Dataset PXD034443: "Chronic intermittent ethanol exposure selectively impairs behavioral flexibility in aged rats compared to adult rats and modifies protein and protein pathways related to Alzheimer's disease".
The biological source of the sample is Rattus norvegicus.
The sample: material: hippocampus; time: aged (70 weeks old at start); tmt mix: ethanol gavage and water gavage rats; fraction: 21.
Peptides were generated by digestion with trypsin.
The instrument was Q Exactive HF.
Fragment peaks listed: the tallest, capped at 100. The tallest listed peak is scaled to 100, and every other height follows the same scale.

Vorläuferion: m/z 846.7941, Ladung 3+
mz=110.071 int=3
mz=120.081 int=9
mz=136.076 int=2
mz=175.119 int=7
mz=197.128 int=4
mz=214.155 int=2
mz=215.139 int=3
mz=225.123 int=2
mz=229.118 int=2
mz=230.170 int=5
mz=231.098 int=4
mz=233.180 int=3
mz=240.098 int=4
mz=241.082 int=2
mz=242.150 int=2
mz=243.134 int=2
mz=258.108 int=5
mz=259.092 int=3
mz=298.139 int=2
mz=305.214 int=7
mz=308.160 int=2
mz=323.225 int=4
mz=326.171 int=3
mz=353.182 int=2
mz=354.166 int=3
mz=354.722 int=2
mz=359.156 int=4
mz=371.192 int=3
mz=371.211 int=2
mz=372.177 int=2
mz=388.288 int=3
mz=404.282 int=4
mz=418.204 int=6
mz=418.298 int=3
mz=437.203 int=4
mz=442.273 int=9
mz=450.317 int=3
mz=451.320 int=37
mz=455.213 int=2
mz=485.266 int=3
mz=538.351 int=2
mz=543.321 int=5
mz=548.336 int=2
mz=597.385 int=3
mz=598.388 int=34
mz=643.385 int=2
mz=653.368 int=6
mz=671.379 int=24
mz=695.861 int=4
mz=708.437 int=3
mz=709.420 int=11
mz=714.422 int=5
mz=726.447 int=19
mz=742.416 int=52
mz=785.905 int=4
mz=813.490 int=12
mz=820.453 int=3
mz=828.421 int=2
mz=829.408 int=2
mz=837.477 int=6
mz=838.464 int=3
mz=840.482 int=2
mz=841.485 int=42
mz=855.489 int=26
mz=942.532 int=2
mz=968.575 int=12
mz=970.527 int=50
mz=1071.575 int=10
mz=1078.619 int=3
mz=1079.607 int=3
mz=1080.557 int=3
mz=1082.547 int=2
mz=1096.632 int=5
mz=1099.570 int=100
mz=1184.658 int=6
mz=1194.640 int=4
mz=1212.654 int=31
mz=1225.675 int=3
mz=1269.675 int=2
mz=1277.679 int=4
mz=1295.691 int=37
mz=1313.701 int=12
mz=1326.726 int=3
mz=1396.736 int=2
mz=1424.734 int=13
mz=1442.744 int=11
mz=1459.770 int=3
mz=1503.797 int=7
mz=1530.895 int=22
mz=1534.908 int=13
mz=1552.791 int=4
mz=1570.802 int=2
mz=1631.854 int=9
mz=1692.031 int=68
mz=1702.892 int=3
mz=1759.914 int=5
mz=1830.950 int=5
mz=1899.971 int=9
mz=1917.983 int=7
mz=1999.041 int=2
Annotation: 451.320: y1 +K[+304.2071]; 598.388: y2 +F; 726.447: y3 +Q; 855.489: y4 +E; 968.575: y5 +L; 1096.632: y6 +Q; 1225.675: y7 +E; 1326.726: y8 +T; 442.273: b1 +[+304.2071]-H; 543.321: b2 +T; 671.379: b3 +Q; 742.416: b4 +A; 841.485: b5 +V; 970.527: b6 +E; 1099.570: b7 +E; 1212.654: b8 +L; 1313.701: b9 +T; 1442.744: b10 +E; 1570.802: b11 +Q; 785.905: b11^2+; 708.437: y3-H2O; 709.420: y3-NH3; 837.477: y4-H2O; 838.464: y4-NH3; 1078.619: y6-H2O; 1079.607: y6-NH3; 653.368: b3-H2O; 1082.547: b7-NH3; 1194.640: b8-H2O; 1295.691: b9-H2O; 1424.734: b10-H2O; 1552.791: b11-H2O; 643.385: a3; 714.422: a4; 813.490: a5; 942.532: a6; 1071.575: a7; 1184.658: a8; 197.128: int(LT-H2O); 214.155: int(QL-CO); 215.139: int(LT); 225.123: int(EL-H2O); 229.118: int(VE); 231.098: int(TE); 240.098: int(EQ-H2O); 241.082: int(EE-H2O); 242.150: int(QL); 243.134: int(EL); 258.108: int(EQ); 259.092: int(EE); 353.182: int(EQL-H2O); 354.166: int(EEL-H2O); 359.156: int(TEQ); 371.192: int(EQL); 372.177: int(EEL); 110.071: imm H; 120.081: imm F; 305.214: cleaved tag
First choice: [+304.2071]-HTQAVEELTEQLEQFK[+304.2071] (99%)
Modified residues: a TMTpro tag on the N-terminus and a TMTpro tag on K16
Calculated mass: 2537.3623 Da
Explained intensity: 74%
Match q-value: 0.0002
Protein match: Myosin heavy chain 11 (Myh11, A0A8I5ZNN9)
Residues: 1208-1223
Taxon: Rattus norvegicus
Stretches of unproven order: none